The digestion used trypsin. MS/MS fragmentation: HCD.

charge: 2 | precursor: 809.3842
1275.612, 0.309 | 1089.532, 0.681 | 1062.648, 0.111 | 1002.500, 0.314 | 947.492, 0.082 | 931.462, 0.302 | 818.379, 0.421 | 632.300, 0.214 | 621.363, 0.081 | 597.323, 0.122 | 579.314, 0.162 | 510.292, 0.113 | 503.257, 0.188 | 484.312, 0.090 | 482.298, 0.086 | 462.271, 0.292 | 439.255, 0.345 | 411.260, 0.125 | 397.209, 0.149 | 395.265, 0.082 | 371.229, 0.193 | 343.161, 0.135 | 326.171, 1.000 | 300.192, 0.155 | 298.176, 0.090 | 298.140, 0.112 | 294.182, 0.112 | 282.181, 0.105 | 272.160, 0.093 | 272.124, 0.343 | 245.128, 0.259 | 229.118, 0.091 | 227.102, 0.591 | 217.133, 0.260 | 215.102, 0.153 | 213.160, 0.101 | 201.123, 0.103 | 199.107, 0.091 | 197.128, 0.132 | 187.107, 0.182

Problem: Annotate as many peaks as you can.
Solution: 1089.532 -> y9; 818.379 -> y6; 272.124 -> b3; 1002.500 -> y8; 1275.612 -> y10; 931.462 -> y7; 632.300 -> y5; 503.257 -> y4; 187.107 -> a2; 215.102 -> b2; 343.161 -> b4; 272.160 -> internal-SAL

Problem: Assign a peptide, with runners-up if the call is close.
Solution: DVGAWSALWEAQER
Est. probability: 99%

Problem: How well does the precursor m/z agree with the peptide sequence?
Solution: -2.8 ppm, based on a calculated m/z of 809.3864.